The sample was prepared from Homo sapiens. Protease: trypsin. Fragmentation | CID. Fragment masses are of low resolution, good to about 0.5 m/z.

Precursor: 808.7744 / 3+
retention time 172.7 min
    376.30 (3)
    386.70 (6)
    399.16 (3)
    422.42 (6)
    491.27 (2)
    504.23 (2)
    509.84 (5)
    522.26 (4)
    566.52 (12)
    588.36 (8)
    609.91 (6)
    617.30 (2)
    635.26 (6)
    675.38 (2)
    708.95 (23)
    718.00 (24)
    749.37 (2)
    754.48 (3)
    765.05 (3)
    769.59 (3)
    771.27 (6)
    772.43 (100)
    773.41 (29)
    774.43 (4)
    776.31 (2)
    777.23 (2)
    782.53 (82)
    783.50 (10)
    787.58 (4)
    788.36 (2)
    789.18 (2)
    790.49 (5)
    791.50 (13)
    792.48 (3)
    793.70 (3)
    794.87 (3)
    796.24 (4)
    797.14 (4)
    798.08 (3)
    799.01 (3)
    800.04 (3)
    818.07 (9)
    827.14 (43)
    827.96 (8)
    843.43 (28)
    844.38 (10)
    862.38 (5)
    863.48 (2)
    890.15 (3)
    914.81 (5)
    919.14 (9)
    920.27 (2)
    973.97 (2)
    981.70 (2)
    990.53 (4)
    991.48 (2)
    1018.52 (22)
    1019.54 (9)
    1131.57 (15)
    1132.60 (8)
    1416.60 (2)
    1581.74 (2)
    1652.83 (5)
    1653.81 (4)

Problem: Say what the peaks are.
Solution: [(376.30, "y1+"), (386.70, "y5++"), (491.27, "y2+"), (566.52, "b9++"), (588.36, "y3+"), (609.91, "b10++"), (675.38, "y4+"), (708.95, "b12-H2O++"), (718.00, "b12++"), (749.37, "b5+"), (754.48, "y5-H2O+"), (772.43, "y5+"), (773.41, "y5+ M+1"), (791.50, "b13++"), (818.07, "b14-H2O++"), (827.14, "b14++"), (843.43, "y6+"), (844.38, "y6+ M+1"), (862.38, "b6+"), (863.48, "b6+ M+1"), (919.14, "b16++"), (990.53, "y7+"), (991.48, "y7+ M+1"), (1018.52, "b8+"), (1019.54, "b8+ M+1"), (1131.57, "b9+"), (1132.60, "b9+ M+1"), (1581.74, "b13+"), (1652.83, "b14+"), (1653.81, "b14+ M+1")]

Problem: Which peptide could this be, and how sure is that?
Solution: (+229.16)-GLSDFLGVISDTFAPSPDK(+229.16)
Estimated probability: 99%
Runners-up: nothing close

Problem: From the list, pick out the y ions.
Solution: y1, y2, y3, y4, y5, y6 and y7.